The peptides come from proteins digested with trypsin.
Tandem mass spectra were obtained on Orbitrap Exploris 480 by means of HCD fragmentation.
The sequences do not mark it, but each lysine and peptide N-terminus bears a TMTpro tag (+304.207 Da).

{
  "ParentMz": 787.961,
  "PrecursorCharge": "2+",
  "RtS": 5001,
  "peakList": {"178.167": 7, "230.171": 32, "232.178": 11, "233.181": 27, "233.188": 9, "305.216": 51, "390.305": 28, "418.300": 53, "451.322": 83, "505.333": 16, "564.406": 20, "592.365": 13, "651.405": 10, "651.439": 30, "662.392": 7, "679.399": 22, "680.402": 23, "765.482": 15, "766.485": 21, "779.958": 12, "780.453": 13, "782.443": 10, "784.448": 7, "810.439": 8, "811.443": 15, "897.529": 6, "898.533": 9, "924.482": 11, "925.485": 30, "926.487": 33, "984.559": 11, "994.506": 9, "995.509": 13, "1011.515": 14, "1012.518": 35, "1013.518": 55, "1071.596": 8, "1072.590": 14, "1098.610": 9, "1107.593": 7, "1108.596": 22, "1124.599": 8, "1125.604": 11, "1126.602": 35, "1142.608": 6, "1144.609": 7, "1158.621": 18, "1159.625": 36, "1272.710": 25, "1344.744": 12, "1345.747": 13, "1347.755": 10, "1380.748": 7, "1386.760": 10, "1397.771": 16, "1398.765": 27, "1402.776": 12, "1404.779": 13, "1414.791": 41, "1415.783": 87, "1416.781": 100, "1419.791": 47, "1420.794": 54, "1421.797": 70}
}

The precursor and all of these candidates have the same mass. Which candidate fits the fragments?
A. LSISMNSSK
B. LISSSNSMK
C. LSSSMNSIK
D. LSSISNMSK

The answer is C, LSSSMNSIK. Matched b and y fragment ions: 4 for A, 3 for B, 12 for C and 5 for D.

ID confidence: 99%
Peaks accounted for: y1 +K 451.322, y2 +I 564.406, y3 +S 651.439, y4 +N 765.482, b1 +L 418.300, b2 +S 505.333, b3 +S 592.365, b4 +S 679.399, b5 +M 810.439, b6 +N 924.482, b7 +S 1011.515, b8 +I 1124.599, a1 390.305, a4 651.405, a5 782.443, whole tag 305.216, b8+i 1125.604